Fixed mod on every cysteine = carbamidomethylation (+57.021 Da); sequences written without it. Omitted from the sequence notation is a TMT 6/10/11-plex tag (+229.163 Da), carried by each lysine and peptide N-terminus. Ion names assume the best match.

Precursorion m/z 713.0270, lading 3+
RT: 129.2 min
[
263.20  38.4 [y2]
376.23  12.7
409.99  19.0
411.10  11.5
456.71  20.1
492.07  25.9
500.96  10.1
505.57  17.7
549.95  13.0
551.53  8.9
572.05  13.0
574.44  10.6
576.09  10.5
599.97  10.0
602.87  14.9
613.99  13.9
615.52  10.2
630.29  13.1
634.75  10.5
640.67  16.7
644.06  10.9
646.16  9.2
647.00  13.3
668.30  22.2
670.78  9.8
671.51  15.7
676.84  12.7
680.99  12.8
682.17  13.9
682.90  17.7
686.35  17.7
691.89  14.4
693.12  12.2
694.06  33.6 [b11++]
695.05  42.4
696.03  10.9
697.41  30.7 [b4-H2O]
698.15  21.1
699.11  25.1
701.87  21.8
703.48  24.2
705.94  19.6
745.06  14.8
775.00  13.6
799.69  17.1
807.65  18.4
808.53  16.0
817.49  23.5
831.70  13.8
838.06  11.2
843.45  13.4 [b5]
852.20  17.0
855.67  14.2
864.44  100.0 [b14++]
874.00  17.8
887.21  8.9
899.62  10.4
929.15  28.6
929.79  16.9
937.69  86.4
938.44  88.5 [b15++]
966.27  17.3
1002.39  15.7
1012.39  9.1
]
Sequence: QVEEQSAAANEEVLFPF
Estimated confidence: 60%
Other contenders: none close
Measured neutral mass: 2136.059 Da

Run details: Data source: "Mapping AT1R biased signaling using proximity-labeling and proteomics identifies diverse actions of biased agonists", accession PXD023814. Organism: Homo sapiens. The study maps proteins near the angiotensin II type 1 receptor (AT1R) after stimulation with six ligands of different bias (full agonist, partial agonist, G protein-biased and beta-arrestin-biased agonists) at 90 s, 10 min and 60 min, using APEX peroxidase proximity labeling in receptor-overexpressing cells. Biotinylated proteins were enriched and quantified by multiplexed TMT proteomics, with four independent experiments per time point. For digestion, trypsin was used. Fragmentation was carried out by CID. Expect fragment mass errors of up to 0.5 m/z.